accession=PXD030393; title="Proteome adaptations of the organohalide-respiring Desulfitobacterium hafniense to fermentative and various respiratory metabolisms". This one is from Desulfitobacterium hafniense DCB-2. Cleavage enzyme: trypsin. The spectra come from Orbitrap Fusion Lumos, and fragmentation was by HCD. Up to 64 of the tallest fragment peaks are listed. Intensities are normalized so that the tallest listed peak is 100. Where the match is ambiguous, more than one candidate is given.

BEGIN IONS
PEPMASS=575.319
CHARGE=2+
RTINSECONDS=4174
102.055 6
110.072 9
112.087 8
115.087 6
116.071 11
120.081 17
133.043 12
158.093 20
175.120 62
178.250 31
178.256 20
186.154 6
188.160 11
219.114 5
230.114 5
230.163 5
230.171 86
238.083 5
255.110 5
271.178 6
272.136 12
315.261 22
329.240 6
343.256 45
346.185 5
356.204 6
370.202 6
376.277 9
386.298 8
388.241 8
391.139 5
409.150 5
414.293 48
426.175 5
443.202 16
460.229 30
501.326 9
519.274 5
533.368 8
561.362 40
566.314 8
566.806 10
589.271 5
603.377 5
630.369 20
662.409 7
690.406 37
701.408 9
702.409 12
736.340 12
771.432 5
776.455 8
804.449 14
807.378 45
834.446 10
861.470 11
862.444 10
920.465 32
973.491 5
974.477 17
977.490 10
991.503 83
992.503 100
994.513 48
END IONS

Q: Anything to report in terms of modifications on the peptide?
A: Yes. Modification list: a TMT 6/10/11-plex tag on the N-terminus.

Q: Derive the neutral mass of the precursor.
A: Neutral mass = 2 × (m/z − 1.00728) = 1148.623 Da.

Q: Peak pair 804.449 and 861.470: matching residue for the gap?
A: Here the gap is 57.021, a match for glycine (G) with its residue mass of 57.021.

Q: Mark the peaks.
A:
230.17	cleaved tag
175.12	y1
414.29	b2
343.26	b1
807.38	y7
561.36	b3
690.41	b4
460.23	y4
315.26	a1
158.09	y1-NH3
120.08	immonium F
443.20	y4-NH3
804.45	b5
736.34	y6
272.14	y2-NH3
861.47	b6
566.81	precursor-NH3²⁺
566.31	precursor-H2O²⁺
533.37	a3
112.09	immonium R-NH3
386.30	a2
776.46	a5
662.41	a4
102.06	immonium E
346.19	y3
589.27	y5
219.11	internal AF

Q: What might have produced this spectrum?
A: [TMT6plex]-LAFENGNR
ID confidence: 99%

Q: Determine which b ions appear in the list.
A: b1, b2, b3, b4, b5 and b6.